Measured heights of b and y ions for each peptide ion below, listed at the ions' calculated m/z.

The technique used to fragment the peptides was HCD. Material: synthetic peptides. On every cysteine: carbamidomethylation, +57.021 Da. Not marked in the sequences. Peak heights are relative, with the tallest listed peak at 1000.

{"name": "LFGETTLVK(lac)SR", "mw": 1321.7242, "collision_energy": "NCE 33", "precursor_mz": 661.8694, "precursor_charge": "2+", "peak_list": [
  {"mz": 175.119, "intensity": 137, "annotation": "y1+"},
  {"mz": 261.160, "intensity": 221, "annotation": "b2+"},
  {"mz": 262.151, "intensity": 94, "annotation": "y2+"},
  {"mz": 318.181, "intensity": 119, "annotation": "b3+"},
  {"mz": 462.267, "intensity": 212, "annotation": "y3+"},
  {"mz": 561.336, "intensity": 287, "annotation": "y4+"},
  {"mz": 674.420, "intensity": 172, "annotation": "y5+"},
  {"mz": 775.467, "intensity": 326, "annotation": "y6+"},
  {"mz": 876.515, "intensity": 443, "annotation": "y7+"},
  {"mz": 1005.557, "intensity": 101, "annotation": "y8+"},
  {"mz": 1062.579, "intensity": 1000, "annotation": "y9+"},
  {"mz": 1209.647, "intensity": 102, "annotation": "y10+"}
]}

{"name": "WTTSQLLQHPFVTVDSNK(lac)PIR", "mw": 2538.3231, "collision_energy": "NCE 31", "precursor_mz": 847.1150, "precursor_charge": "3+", "peak_list": [
  {"mz": 175.119, "intensity": 861, "annotation": "y1+"},
  {"mz": 288.134, "intensity": 335, "annotation": "b2+"},
  {"mz": 288.203, "intensity": 342, "annotation": "y2+"},
  {"mz": 385.256, "intensity": 364, "annotation": "y3+"},
  {"mz": 389.182, "intensity": 273, "annotation": "b3+"},
  {"mz": 476.214, "intensity": 21, "annotation": "b4+"},
  {"mz": 500.775, "intensity": 10, "annotation": "y8++"},
  {"mz": 548.283, "intensity": 10, "annotation": "b9++"},
  {"mz": 585.372, "intensity": 11, "annotation": "y4+"},
  {"mz": 596.809, "intensity": 12, "annotation": "b10++"},
  {"mz": 670.343, "intensity": 142, "annotation": "b11++"},
  {"mz": 699.415, "intensity": 104, "annotation": "y5+"},
  {"mz": 717.357, "intensity": 23, "annotation": "b6+"},
  {"mz": 719.878, "intensity": 41, "annotation": "b12++"},
  {"mz": 722.893, "intensity": 78, "annotation": "y12++"},
  {"mz": 786.447, "intensity": 500, "annotation": "y6+"},
  {"mz": 791.423, "intensity": 138, "annotation": "y13++"},
  {"mz": 855.452, "intensity": 76, "annotation": "y14++"},
  {"mz": 877.449, "intensity": 5, "annotation": "b15++"},
  {"mz": 901.474, "intensity": 518, "annotation": "y7+"},
  {"mz": 911.994, "intensity": 108, "annotation": "y15++"},
  {"mz": 968.536, "intensity": 303, "annotation": "y16++"},
  {"mz": 1000.542, "intensity": 191, "annotation": "y8+"},
  {"mz": 1076.081, "intensity": 197, "annotation": "y18++"},
  {"mz": 1095.558, "intensity": 50, "annotation": "b9+"},
  {"mz": 1101.590, "intensity": 516, "annotation": "y9+"},
  {"mz": 1126.605, "intensity": 213, "annotation": "y19++"},
  {"mz": 1177.129, "intensity": 170, "annotation": "y20++"},
  {"mz": 1183.113, "intensity": 19, "annotation": "b20++"},
  {"mz": 1200.658, "intensity": 119, "annotation": "y10+"},
  {"mz": 1347.727, "intensity": 181, "annotation": "y11+"},
  {"mz": 1444.779, "intensity": 1000, "annotation": "y12+"},
  {"mz": 1581.838, "intensity": 222, "annotation": "y13+"}
]}

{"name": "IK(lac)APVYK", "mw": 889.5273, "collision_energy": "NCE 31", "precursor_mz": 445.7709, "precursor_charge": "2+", "peak_list": [
  {"mz": 147.113, "intensity": 393, "annotation": "y1+"},
  {"mz": 310.176, "intensity": 530, "annotation": "y2+"},
  {"mz": 314.207, "intensity": 498, "annotation": "b2+"},
  {"mz": 385.245, "intensity": 277, "annotation": "b3+"},
  {"mz": 389.229, "intensity": 122, "annotation": "y6++"},
  {"mz": 409.245, "intensity": 49, "annotation": "y3+"},
  {"mz": 482.297, "intensity": 27, "annotation": "b4+"},
  {"mz": 506.297, "intensity": 595, "annotation": "y4+"},
  {"mz": 577.334, "intensity": 1000, "annotation": "y5+"},
  {"mz": 581.366, "intensity": 117, "annotation": "b5+"},
  {"mz": 744.429, "intensity": 7, "annotation": "b6+"},
  {"mz": 777.451, "intensity": 695, "annotation": "y6+"}
]}

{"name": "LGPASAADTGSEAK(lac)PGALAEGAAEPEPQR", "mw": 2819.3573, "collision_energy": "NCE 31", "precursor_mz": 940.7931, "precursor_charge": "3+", "peak_list": [
  {"mz": 171.113, "intensity": 12, "annotation": "b2+"},
  {"mz": 175.119, "intensity": 169, "annotation": "y1+"},
  {"mz": 268.166, "intensity": 32, "annotation": "b3+"},
  {"mz": 303.178, "intensity": 9, "annotation": "y2+"},
  {"mz": 313.666, "intensity": 8, "annotation": "y5++"},
  {"mz": 339.203, "intensity": 285, "annotation": "b4+"},
  {"mz": 378.188, "intensity": 5, "annotation": "y6++"},
  {"mz": 400.230, "intensity": 344, "annotation": "y3+"},
  {"mz": 426.235, "intensity": 74, "annotation": "b5+"},
  {"mz": 497.272, "intensity": 48, "annotation": "b6+"},
  {"mz": 529.273, "intensity": 34, "annotation": "y4+"},
  {"mz": 568.309, "intensity": 66, "annotation": "b7+"},
  {"mz": 626.326, "intensity": 1000, "annotation": "y5+"},
  {"mz": 664.820, "intensity": 58, "annotation": "b14++"},
  {"mz": 683.336, "intensity": 91, "annotation": "b8+"},
  {"mz": 713.346, "intensity": 30, "annotation": "b15++"},
  {"mz": 741.857, "intensity": 36, "annotation": "b16++"},
  {"mz": 746.873, "intensity": 298, "annotation": "y15++"},
  {"mz": 755.368, "intensity": 298, "annotation": "y6+"},
  {"mz": 777.376, "intensity": 74, "annotation": "b17++"},
  {"mz": 784.384, "intensity": 69, "annotation": "b9+"},
  {"mz": 826.405, "intensity": 422, "annotation": "y7+"},
  {"mz": 841.405, "intensity": 39, "annotation": "b10+"},
  {"mz": 897.442, "intensity": 177, "annotation": "y8+"},
  {"mz": 928.437, "intensity": 38, "annotation": "b11+"},
  {"mz": 933.958, "intensity": 4, "annotation": "b20++"},
  {"mz": 954.464, "intensity": 516, "annotation": "y9+"},
  {"mz": 962.468, "intensity": 19, "annotation": "b21++"},
  {"mz": 1057.480, "intensity": 67, "annotation": "b12+"},
  {"mz": 1069.522, "intensity": 30, "annotation": "y21++"},
  {"mz": 1083.506, "intensity": 324, "annotation": "y10+"},
  {"mz": 1128.517, "intensity": 214, "annotation": "b13+"},
  {"mz": 1146.553, "intensity": 158, "annotation": "b25++"},
  {"mz": 1154.544, "intensity": 409, "annotation": "y11+"},
  {"mz": 1267.628, "intensity": 121, "annotation": "y12+"},
  {"mz": 1325.633, "intensity": 2, "annotation": "y27++"},
  {"mz": 1328.633, "intensity": 419, "annotation": "b14+"},
  {"mz": 1338.665, "intensity": 2, "annotation": "y13+"},
  {"mz": 1425.686, "intensity": 6, "annotation": "b15+"},
  {"mz": 1482.707, "intensity": 3, "annotation": "b16+"},
  {"mz": 1492.739, "intensity": 251, "annotation": "y15+"},
  {"mz": 1553.744, "intensity": 76, "annotation": "b17+"},
  {"mz": 1666.828, "intensity": 11, "annotation": "b18+"}
]}

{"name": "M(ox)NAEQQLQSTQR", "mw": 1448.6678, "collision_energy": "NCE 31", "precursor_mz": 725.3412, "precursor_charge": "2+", "peak_list": [
  {"mz": 175.119, "intensity": 1000, "annotation": "y1+"},
  {"mz": 262.086, "intensity": 481, "annotation": "b2+"},
  {"mz": 303.178, "intensity": 69, "annotation": "y2+"},
  {"mz": 333.123, "intensity": 273, "annotation": "b3+"},
  {"mz": 404.225, "intensity": 104, "annotation": "y3+"},
  {"mz": 430.733, "intensity": 7, "annotation": "y7++"},
  {"mz": 462.165, "intensity": 115, "annotation": "b4+"},
  {"mz": 491.257, "intensity": 414, "annotation": "y4+"},
  {"mz": 590.224, "intensity": 22, "annotation": "b5+"},
  {"mz": 619.316, "intensity": 278, "annotation": "y5+"},
  {"mz": 718.282, "intensity": 20, "annotation": "b6+"},
  {"mz": 732.400, "intensity": 279, "annotation": "y6+"},
  {"mz": 831.367, "intensity": 6, "annotation": "b7+"},
  {"mz": 860.458, "intensity": 198, "annotation": "y7+"},
  {"mz": 959.425, "intensity": 5, "annotation": "b8+"},
  {"mz": 988.517, "intensity": 201, "annotation": "y8+"},
  {"mz": 1046.457, "intensity": 3, "annotation": "b9+"},
  {"mz": 1117.560, "intensity": 230, "annotation": "y9+"},
  {"mz": 1188.597, "intensity": 74, "annotation": "y10+"},
  {"mz": 1302.640, "intensity": 54, "annotation": "y11+"}
]}

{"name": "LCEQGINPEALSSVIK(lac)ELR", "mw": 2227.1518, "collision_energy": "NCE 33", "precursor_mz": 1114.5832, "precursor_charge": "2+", "peak_list": [
  {"mz": 175.119, "intensity": 89, "annotation": "y1+"},
  {"mz": 288.203, "intensity": 107, "annotation": "y2+"},
  {"mz": 417.246, "intensity": 72, "annotation": "y3+"},
  {"mz": 588.245, "intensity": 45, "annotation": "b5+"},
  {"mz": 617.362, "intensity": 102, "annotation": "y4+"},
  {"mz": 707.401, "intensity": 6, "annotation": "y12++"},
  {"mz": 730.446, "intensity": 93, "annotation": "y5+"},
  {"mz": 829.514, "intensity": 43, "annotation": "y6+"},
  {"mz": 913.505, "intensity": 6, "annotation": "y16++"},
  {"mz": 916.546, "intensity": 95, "annotation": "y7+"},
  {"mz": 1003.578, "intensity": 270, "annotation": "y8+"},
  {"mz": 1116.662, "intensity": 168, "annotation": "y9+"},
  {"mz": 1187.699, "intensity": 209, "annotation": "y10+"},
  {"mz": 1316.742, "intensity": 67, "annotation": "y11+"},
  {"mz": 1413.795, "intensity": 1000, "annotation": "y12+"},
  {"mz": 1527.838, "intensity": 509, "annotation": "y13+"},
  {"mz": 1640.922, "intensity": 49, "annotation": "y14+"},
  {"mz": 1697.943, "intensity": 130, "annotation": "y15+"},
  {"mz": 1826.002, "intensity": 21, "annotation": "y16+"},
  {"mz": 1955.044, "intensity": 11, "annotation": "y17+"}
]}

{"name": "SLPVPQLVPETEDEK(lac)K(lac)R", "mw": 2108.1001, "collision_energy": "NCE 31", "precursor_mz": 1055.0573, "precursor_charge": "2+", "peak_list": [
  {"mz": 175.119, "intensity": 71, "annotation": "y1+"},
  {"mz": 201.123, "intensity": 92, "annotation": "b2+"},
  {"mz": 298.176, "intensity": 282, "annotation": "b3+"},
  {"mz": 375.235, "intensity": 2, "annotation": "y2+"},
  {"mz": 397.245, "intensity": 68, "annotation": "b4+"},
  {"mz": 494.297, "intensity": 1, "annotation": "b5+"},
  {"mz": 575.351, "intensity": 20, "annotation": "y3+"},
  {"mz": 622.356, "intensity": 10, "annotation": "b6+"},
  {"mz": 687.841, "intensity": 8, "annotation": "y10++"},
  {"mz": 704.394, "intensity": 74, "annotation": "y4+"},
  {"mz": 735.440, "intensity": 23, "annotation": "b7+"},
  {"mz": 744.383, "intensity": 7, "annotation": "y11++"},
  {"mz": 819.421, "intensity": 39, "annotation": "y5+"},
  {"mz": 834.508, "intensity": 33, "annotation": "b8+"},
  {"mz": 856.939, "intensity": 445, "annotation": "y13++"},
  {"mz": 906.473, "intensity": 5, "annotation": "y14++"},
  {"mz": 931.561, "intensity": 1, "annotation": "b9+"},
  {"mz": 948.463, "intensity": 13, "annotation": "y6+"},
  {"mz": 954.999, "intensity": 62, "annotation": "y15++"},
  {"mz": 1011.541, "intensity": 1, "annotation": "y16++"},
  {"mz": 1049.511, "intensity": 63, "annotation": "y7+"},
  {"mz": 1178.554, "intensity": 16, "annotation": "y8+"},
  {"mz": 1275.606, "intensity": 1000, "annotation": "y9+"},
  {"mz": 1290.694, "intensity": 7, "annotation": "b12+"},
  {"mz": 1374.675, "intensity": 146, "annotation": "y10+"},
  {"mz": 1487.759, "intensity": 68, "annotation": "y11+"},
  {"mz": 1712.870, "intensity": 264, "annotation": "y13+"},
  {"mz": 1811.938, "intensity": 10, "annotation": "y14+"},
  {"mz": 1908.991, "intensity": 5, "annotation": "y15+"}
]}

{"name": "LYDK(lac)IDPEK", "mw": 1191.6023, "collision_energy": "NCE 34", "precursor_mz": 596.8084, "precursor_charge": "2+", "peak_list": [
  {"mz": 147.113, "intensity": 297, "annotation": "y1+"},
  {"mz": 276.155, "intensity": 85, "annotation": "y2+"},
  {"mz": 277.155, "intensity": 68, "annotation": "b2+"},
  {"mz": 373.208, "intensity": 1000, "annotation": "y3+"},
  {"mz": 392.182, "intensity": 39, "annotation": "b3+"},
  {"mz": 488.235, "intensity": 269, "annotation": "y4+"},
  {"mz": 540.266, "intensity": 42, "annotation": "y8++"},
  {"mz": 592.298, "intensity": 90, "annotation": "b4+"},
  {"mz": 601.319, "intensity": 193, "annotation": "y5+"},
  {"mz": 801.435, "intensity": 167, "annotation": "y6+"},
  {"mz": 916.462, "intensity": 708, "annotation": "y7+"},
  {"mz": 917.461, "intensity": 313, "annotation": "b7+"},
  {"mz": 1079.526, "intensity": 297, "annotation": "y8+"}
]}

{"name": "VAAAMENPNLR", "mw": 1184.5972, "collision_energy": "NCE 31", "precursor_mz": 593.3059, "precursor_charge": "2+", "peak_list": [
  {"mz": 171.113, "intensity": 1000, "annotation": "b2+"},
  {"mz": 175.119, "intensity": 817, "annotation": "y1+"},
  {"mz": 242.150, "intensity": 656, "annotation": "b3+"},
  {"mz": 288.203, "intensity": 310, "annotation": "y2+"},
  {"mz": 307.174, "intensity": 11, "annotation": "y5++"},
  {"mz": 313.187, "intensity": 137, "annotation": "b4+"},
  {"mz": 371.696, "intensity": 26, "annotation": "y6++"},
  {"mz": 402.246, "intensity": 27, "annotation": "y3+"},
  {"mz": 437.216, "intensity": 14, "annotation": "y7++"},
  {"mz": 472.735, "intensity": 8, "annotation": "y8++"},
  {"mz": 499.299, "intensity": 370, "annotation": "y4+"},
  {"mz": 573.270, "intensity": 83, "annotation": "b6+"},
  {"mz": 613.342, "intensity": 225, "annotation": "y5+"},
  {"mz": 742.384, "intensity": 415, "annotation": "y6+"},
  {"mz": 784.366, "intensity": 43, "annotation": "b8+"},
  {"mz": 873.425, "intensity": 273, "annotation": "y7+"},
  {"mz": 898.409, "intensity": 26, "annotation": "b9+"},
  {"mz": 944.462, "intensity": 181, "annotation": "y8+"},
  {"mz": 1015.499, "intensity": 357, "annotation": "y9+"},
  {"mz": 1086.536, "intensity": 27, "annotation": "y10+"}
]}

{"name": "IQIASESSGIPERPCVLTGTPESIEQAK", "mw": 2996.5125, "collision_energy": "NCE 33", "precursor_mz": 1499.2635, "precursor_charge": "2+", "peak_list": [
  {"mz": 218.150, "intensity": 269, "annotation": "y2+"},
  {"mz": 242.150, "intensity": 1000, "annotation": "b2+"},
  {"mz": 346.208, "intensity": 413, "annotation": "y3+"},
  {"mz": 355.234, "intensity": 307, "annotation": "b3+"},
  {"mz": 475.251, "intensity": 473, "annotation": "y4+"},
  {"mz": 588.335, "intensity": 253, "annotation": "y5+"},
  {"mz": 675.367, "intensity": 280, "annotation": "y6+"},
  {"mz": 873.431, "intensity": 172, "annotation": "b9+"},
  {"mz": 901.463, "intensity": 914, "annotation": "y8+"},
  {"mz": 1006.510, "intensity": 323, "annotation": "y18++"},
  {"mz": 1059.532, "intensity": 179, "annotation": "y10+"}
]}

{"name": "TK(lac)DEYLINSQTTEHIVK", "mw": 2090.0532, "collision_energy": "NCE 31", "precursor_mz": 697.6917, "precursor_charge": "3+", "peak_list": [
  {"mz": 147.113, "intensity": 1000, "annotation": "y1+"},
  {"mz": 246.181, "intensity": 275, "annotation": "y2+"},
  {"mz": 302.171, "intensity": 592, "annotation": "b2+"},
  {"mz": 313.187, "intensity": 145, "annotation": "y5++"},
  {"mz": 359.265, "intensity": 50, "annotation": "y3+"},
  {"mz": 363.711, "intensity": 31, "annotation": "y6++"},
  {"mz": 414.235, "intensity": 36, "annotation": "y7++"},
  {"mz": 417.198, "intensity": 313, "annotation": "b3+"},
  {"mz": 478.264, "intensity": 175, "annotation": "y8++"},
  {"mz": 496.324, "intensity": 211, "annotation": "y4+"},
  {"mz": 521.780, "intensity": 70, "annotation": "y9++"},
  {"mz": 546.241, "intensity": 213, "annotation": "b4+"},
  {"mz": 568.777, "intensity": 112, "annotation": "b9++"},
  {"mz": 578.801, "intensity": 70, "annotation": "y10++"},
  {"mz": 625.367, "intensity": 57, "annotation": "y5+"},
  {"mz": 635.344, "intensity": 119, "annotation": "y11++"},
  {"mz": 691.886, "intensity": 30, "annotation": "y12++"},
  {"mz": 709.304, "intensity": 501, "annotation": "b5+"},
  {"mz": 726.414, "intensity": 350, "annotation": "y6+"},
  {"mz": 822.388, "intensity": 449, "annotation": "b6+"},
  {"mz": 827.462, "intensity": 582, "annotation": "y7+"},
  {"mz": 895.452, "intensity": 31, "annotation": "y15++"},
  {"mz": 935.472, "intensity": 481, "annotation": "b7+"},
  {"mz": 955.521, "intensity": 114, "annotation": "y8+"},
  {"mz": 995.510, "intensity": 34, "annotation": "y16++"},
  {"mz": 1042.553, "intensity": 404, "annotation": "y9+"},
  {"mz": 1136.547, "intensity": 49, "annotation": "b9+"},
  {"mz": 1156.596, "intensity": 484, "annotation": "y10+"},
  {"mz": 1269.680, "intensity": 236, "annotation": "y11+"},
  {"mz": 1382.764, "intensity": 29, "annotation": "y12+"}
]}